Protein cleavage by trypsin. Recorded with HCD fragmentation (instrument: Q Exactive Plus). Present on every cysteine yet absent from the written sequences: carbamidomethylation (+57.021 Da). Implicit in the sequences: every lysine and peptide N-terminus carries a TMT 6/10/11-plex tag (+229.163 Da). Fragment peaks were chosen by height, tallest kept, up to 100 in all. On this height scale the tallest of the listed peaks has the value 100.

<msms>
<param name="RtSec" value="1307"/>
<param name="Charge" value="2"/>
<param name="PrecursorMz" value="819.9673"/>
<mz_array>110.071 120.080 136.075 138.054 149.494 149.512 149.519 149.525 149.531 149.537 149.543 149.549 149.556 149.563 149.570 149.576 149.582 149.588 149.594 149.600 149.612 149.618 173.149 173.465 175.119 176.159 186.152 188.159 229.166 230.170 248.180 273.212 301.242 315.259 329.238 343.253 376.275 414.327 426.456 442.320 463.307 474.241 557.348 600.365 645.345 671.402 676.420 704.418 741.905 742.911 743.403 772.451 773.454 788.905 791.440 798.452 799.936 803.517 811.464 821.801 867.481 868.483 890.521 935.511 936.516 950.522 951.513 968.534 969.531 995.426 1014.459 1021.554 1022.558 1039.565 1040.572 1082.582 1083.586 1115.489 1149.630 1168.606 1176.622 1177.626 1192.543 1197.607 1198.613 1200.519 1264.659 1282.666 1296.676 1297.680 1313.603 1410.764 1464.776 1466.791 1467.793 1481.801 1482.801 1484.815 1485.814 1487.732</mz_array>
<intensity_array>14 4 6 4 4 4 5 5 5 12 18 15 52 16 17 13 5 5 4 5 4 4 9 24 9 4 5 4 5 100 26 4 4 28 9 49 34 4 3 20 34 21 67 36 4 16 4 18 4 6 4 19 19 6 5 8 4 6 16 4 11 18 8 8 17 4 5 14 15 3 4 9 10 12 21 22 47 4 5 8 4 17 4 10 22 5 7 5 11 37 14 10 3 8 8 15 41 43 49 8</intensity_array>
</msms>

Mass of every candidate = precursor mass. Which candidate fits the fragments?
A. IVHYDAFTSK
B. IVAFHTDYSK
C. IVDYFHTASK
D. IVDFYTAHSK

D, that is, IVDFYTAHSK. Matched b and y ions by option: 7 for A, 7 for B, 11 for C and 17 for D.

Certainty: firm
Fragment matches: {"imm H": 110.07, "imm F": 120.08, "imm Y": 136.08, "intact tag": 230.17, "a1": 315.26, "b1": 343.25, "y1": 376.28, "a2": 414.33, "b2": 442.32, "y2": 463.31, "b3": 557.35, "y3": 600.37, "y4": 671.40, "a4": 676.42, "b4": 704.42, "y5": 772.45, "y5 13C": 773.45, "b5": 867.48, "y6": 935.51, "b6-H2O": 950.52, "b6": 968.53, "b6 13C": 969.53, "b7-H2O": 1021.55, "b7-H2O 13C": 1022.56, "b7": 1039.57, "y7": 1082.58, "b8": 1176.62, "y8": 1197.61, "y9": 1296.68}